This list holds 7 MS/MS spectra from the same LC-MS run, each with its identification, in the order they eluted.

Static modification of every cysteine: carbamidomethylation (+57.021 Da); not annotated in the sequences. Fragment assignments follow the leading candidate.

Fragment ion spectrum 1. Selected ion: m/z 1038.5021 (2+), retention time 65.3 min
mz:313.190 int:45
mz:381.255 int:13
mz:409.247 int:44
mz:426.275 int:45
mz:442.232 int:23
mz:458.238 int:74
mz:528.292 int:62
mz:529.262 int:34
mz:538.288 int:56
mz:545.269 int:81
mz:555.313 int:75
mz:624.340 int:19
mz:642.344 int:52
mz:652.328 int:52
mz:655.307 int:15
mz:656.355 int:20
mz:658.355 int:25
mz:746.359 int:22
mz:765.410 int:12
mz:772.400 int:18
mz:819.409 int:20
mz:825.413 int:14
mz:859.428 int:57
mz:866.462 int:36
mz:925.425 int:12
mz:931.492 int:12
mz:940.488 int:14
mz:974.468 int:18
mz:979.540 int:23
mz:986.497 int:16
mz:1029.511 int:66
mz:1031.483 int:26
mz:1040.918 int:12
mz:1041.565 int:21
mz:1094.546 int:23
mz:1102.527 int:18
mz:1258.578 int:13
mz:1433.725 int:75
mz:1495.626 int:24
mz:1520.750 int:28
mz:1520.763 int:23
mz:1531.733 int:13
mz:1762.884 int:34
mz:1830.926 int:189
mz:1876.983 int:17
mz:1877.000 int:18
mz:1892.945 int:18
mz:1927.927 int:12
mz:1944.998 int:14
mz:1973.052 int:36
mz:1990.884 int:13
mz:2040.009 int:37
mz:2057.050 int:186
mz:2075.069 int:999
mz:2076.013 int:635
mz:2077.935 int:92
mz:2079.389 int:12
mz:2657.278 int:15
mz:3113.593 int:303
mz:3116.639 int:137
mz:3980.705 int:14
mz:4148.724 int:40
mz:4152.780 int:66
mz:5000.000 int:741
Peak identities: y(4) = 458.24 | y(5) = 545.27 | y(6) = 658.36 | y(7) = 772.40 | y(10) = 1102.53 | y(17) 2+ = 925.43 | b(7) = 746.36 | b(8) = 859.43 | b(9) = 974.47 | b(10) = 1031.48 | b(14) = 1531.73 | p-H2O 2+ = 1029.51
Peptide call: IIESSTDIDGWSNISPADR
Confidence: fairly high

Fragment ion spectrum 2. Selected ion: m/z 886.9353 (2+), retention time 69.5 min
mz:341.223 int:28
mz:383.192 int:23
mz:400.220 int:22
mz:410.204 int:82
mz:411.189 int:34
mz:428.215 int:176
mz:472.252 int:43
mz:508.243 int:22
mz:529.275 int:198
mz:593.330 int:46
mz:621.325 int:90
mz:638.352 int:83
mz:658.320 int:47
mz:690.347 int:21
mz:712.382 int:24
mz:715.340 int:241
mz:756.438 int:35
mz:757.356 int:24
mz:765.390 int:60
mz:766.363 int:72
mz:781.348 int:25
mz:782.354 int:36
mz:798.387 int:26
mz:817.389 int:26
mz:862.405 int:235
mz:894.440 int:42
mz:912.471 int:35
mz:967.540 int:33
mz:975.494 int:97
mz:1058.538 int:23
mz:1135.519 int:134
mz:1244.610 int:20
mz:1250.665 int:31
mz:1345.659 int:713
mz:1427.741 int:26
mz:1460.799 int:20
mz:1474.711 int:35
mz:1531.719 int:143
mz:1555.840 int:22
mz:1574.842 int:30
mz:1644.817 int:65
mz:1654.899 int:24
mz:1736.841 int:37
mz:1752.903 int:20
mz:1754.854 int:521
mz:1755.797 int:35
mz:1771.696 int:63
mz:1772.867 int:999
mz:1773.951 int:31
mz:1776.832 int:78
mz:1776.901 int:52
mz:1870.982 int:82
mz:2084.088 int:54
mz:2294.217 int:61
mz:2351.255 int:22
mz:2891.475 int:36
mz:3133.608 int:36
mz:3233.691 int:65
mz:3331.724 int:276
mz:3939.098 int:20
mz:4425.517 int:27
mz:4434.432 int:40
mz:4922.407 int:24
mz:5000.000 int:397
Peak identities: y(4) = 472.25 | y(5) = 529.28 | y(6) = 658.32 | y(7) = 715.34 | y(8) = 862.41 | y(9) = 975.49 | y(10) = 1135.52 | y(12) = 1345.66 | y(13) = 1474.71 | y(14) = 1531.72 | y(14) 2+ = 766.36 | y(15) = 1644.82 | b(4) = 428.22 | b(6) = 638.35 | b(7) = 798.39 | b(9) = 1058.54 | b(11) = 1244.61 | y(14)-H2O 2+ = 757.36 | b(4)-H2O = 410.20 | b(4)-NH3 = 411.19 | b(5)-NH3 = 508.24 | b(6)-NH3 = 621.33 | b(7)-NH3 = 781.35 | b(8)-NH3 = 894.44 | a(4) = 400.22 | p = 1772.87
Peptide call: QLGEPICLFGEGPAER
Confidence: high

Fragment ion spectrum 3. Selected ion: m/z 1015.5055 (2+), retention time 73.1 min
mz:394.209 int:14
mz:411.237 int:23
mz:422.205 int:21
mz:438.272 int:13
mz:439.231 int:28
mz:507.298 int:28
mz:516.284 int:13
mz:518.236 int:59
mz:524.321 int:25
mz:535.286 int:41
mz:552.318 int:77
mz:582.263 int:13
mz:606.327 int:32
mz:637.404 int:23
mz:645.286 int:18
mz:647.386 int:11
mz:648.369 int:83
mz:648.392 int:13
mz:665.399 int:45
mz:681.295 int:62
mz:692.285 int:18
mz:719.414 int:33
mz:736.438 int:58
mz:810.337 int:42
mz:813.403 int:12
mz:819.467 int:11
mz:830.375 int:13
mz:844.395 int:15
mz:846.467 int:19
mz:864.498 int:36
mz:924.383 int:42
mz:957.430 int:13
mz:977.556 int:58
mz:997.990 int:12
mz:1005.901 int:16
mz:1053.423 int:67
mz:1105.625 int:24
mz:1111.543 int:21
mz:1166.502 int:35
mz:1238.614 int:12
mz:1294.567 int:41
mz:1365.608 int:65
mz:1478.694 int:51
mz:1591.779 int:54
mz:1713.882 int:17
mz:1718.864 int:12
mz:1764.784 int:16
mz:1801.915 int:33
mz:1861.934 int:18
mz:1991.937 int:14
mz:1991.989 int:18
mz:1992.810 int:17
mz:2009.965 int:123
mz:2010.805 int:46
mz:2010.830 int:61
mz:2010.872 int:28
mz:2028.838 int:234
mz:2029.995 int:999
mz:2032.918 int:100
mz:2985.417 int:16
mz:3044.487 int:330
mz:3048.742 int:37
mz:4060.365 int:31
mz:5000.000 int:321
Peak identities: y(5) = 518.24 | y(6) = 681.30 | y(7) = 810.34 | y(8) = 924.38 | y(9) = 1053.42 | y(10) = 1166.50 | y(11) = 1294.57 | y(12) = 1365.61 | y(13) = 1478.69 | y(14) = 1591.78 | y(16) = 1801.92 | b(5) = 439.23 | b(6) = 552.32 | b(7) = 665.40 | b(8) = 736.44 | b(9) = 864.50 | b(5)-NH3 = 422.21 | b(6)-NH3 = 535.29 | b(7)-H2O = 647.39 | b(7)-NH3 = 648.37 | b(8)-NH3 = 719.41 | a(5) = 411.24 | a(6) = 524.32 | a(7) = 637.40 | p = 2030.00
Peptide call: NGGPIILAQIENEYGGNDR
Confidence: high

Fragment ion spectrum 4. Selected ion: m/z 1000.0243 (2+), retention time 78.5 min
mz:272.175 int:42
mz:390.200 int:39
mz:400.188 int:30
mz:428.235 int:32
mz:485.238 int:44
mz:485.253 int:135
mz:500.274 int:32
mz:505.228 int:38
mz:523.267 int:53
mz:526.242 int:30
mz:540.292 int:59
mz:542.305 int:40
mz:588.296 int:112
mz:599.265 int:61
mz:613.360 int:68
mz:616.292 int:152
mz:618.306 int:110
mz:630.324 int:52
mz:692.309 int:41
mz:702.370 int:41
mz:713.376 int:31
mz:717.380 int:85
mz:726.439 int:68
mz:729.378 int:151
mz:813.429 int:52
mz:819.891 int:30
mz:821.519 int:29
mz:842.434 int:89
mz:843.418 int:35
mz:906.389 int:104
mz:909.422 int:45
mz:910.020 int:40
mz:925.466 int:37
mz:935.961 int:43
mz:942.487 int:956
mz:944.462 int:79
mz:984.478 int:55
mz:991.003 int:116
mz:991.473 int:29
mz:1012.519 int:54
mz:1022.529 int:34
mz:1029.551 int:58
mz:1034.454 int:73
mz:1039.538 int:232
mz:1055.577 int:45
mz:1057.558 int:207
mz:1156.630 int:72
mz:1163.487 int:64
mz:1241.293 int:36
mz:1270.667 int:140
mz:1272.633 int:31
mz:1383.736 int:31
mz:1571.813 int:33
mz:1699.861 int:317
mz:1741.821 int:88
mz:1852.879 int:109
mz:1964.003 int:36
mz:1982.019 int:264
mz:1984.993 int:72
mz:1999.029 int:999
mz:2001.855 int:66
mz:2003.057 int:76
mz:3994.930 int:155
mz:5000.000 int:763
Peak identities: y(3) = 390.20 | y(4) = 505.23 | y(5) = 618.31 | y(6) = 717.38 | y(8) = 942.49 | y(9) = 1055.58 | y(10) = 1156.63 | y(11) = 1270.67 | y(12) = 1383.74 | y(14) = 1571.81 | y(15) = 1699.86 | b(3) = 428.24 | b(4) = 485.25 | b(5) = 616.29 | b(6) = 729.38 | b(7) = 843.42 | b(8) = 944.46 | b(9) = 1057.56 | y(8)-NH3 = 925.47 | b(5)-NH3 = 599.27 | b(9)-H2O = 1039.54 | a(2) = 272.18 | a(5) = 588.30 | p-H2O 2+ = 991.00 | p = 1999.03
Peptide call: IWQGMINTIPQVIDNEK
Confidence: high

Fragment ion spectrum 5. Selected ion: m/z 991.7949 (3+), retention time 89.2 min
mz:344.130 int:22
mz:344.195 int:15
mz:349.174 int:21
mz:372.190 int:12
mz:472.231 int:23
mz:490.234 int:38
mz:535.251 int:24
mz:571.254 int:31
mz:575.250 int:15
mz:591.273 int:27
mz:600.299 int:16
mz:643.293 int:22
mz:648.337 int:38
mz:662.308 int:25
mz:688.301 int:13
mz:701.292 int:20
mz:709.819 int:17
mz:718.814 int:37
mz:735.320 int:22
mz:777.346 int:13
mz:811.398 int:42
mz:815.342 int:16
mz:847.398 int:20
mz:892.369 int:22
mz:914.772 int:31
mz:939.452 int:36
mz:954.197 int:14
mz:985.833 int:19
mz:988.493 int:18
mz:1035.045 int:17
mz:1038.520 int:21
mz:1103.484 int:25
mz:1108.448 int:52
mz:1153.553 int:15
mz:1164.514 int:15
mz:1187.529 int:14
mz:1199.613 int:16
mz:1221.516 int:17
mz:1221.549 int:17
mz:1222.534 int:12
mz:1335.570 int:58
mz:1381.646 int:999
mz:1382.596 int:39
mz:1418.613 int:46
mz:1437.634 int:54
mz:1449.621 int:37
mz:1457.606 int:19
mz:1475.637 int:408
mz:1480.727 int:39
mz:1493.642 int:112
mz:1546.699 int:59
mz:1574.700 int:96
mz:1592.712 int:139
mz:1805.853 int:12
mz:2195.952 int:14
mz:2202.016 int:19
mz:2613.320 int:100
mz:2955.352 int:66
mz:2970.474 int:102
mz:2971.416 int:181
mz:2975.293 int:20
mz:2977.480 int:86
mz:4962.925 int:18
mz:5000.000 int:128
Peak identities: y(3) = 349.17 | y(4) = 535.25 | y(5) = 648.34 | y(6) = 811.40 | y(7) = 939.45 | y(8) = 1038.52 | y(9) = 1153.55 | y(11) = 1381.65 | y(12) = 1480.73 | b(12) = 1221.52 | b(13) = 1335.57 | b(15) = 1493.64 | b(16) = 1592.71 | b(14)-H2O = 1418.61 | b(15)-H2O = 1475.64 | b(16)-H2O = 1574.70 | internal PMD = 344.13 | internal VNTG = 372.19 | internal PMDVQ = 571.25
Peptide call: TMGTLTADDTDVNTGVPMDVQYLWSDK
Confidence: fairly high

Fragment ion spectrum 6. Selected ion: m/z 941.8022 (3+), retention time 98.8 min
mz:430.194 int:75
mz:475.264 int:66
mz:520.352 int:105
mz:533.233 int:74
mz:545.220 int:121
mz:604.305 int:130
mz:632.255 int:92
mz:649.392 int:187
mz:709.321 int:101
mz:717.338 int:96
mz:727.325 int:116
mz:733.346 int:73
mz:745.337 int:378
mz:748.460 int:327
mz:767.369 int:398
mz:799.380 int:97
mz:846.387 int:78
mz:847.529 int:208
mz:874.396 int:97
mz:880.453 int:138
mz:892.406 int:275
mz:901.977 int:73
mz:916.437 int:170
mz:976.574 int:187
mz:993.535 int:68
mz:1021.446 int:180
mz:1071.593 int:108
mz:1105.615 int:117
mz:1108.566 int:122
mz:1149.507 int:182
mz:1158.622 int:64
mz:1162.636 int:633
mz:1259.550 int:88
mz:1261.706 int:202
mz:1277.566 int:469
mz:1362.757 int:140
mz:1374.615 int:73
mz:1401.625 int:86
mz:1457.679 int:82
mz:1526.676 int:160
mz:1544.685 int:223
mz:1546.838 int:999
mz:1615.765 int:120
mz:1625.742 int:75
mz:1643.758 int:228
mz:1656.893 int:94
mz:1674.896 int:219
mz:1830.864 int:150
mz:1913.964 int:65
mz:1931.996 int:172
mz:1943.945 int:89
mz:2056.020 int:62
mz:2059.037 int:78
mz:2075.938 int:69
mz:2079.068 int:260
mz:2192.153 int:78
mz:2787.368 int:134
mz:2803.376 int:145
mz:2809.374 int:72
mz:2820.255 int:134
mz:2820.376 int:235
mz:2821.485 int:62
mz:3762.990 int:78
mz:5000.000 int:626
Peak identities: y(4) = 475.26 | y(5) = 604.31 | y(6) = 767.37 | y(7) = 880.45 | y(8) = 993.54 | y(9) = 1108.57 | b(7) = 846.39
Peptide call: QQPTYMPNEILSLTVDLIYETAQR
Confidence: fairly high

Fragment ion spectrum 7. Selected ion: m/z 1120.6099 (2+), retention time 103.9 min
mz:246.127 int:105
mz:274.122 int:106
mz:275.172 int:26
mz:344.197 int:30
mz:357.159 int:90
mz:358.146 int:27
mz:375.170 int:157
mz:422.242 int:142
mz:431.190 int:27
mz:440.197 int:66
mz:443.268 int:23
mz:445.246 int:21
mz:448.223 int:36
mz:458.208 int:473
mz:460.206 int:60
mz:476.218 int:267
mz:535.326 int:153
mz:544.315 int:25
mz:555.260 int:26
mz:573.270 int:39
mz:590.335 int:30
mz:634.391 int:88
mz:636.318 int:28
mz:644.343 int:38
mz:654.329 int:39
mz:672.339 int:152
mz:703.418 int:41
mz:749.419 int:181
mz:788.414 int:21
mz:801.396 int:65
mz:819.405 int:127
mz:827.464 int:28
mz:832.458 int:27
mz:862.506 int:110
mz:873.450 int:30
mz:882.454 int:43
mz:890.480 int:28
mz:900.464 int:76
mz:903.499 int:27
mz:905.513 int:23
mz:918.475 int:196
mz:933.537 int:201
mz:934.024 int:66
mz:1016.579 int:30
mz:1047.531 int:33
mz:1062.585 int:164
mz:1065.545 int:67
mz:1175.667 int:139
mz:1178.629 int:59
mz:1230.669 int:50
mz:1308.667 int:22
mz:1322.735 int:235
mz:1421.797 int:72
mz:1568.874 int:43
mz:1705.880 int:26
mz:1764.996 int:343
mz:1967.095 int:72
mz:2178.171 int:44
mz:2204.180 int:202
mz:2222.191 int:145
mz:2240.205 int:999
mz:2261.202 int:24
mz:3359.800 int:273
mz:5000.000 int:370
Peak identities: y(2) = 275.17 | y(3) = 422.24 | y(4) = 535.33 | y(5) = 634.39 | y(6) = 749.42 | y(7) = 862.51 | y(8) = 933.54 | y(9) = 1062.59 | y(10) = 1175.67 | y(11) = 1322.74 | y(12) = 1421.80 | y(13) = 1568.87 | y(15) = 1765.00 | y(17) = 1967.10 | b(2) = 274.12 | b(3) = 375.17 | b(4) = 476.22 | b(5) = 573.27 | b(6) = 672.34 | b(7) = 819.41 | b(8) = 918.48 | b(9) = 1065.55 | b(10) = 1178.63 | b(15) = 1705.88 | b(3)-H2O = 357.16 | b(4)-H2O = 458.21 | b(5)-H2O = 555.26 | b(6)-H2O = 654.33 | b(7)-H2O = 801.40 | b(8)-H2O = 900.46 | b(9)-H2O = 1047.53 | a(2) = 246.13 | a(4) = 448.22 | a(6) = 644.34 | a(8) = 890.48 | p = 2240.21 | internal PVF = 344.20 | internal PVFV = 443.27 | internal TPVF = 445.25 | internal PVFVF = 590.34 | internal PVFVFL = 703.42
Peptide call: CITTPVFVFLEAIDVLFQK
Confidence: high

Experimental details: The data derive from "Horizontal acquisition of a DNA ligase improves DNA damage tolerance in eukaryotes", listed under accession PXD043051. Sample source (organism): Adineta vaga. The sample: material: whole animal soluble protein extract. Digested with trypsin. Mass spectrometer: timsTOF Pro.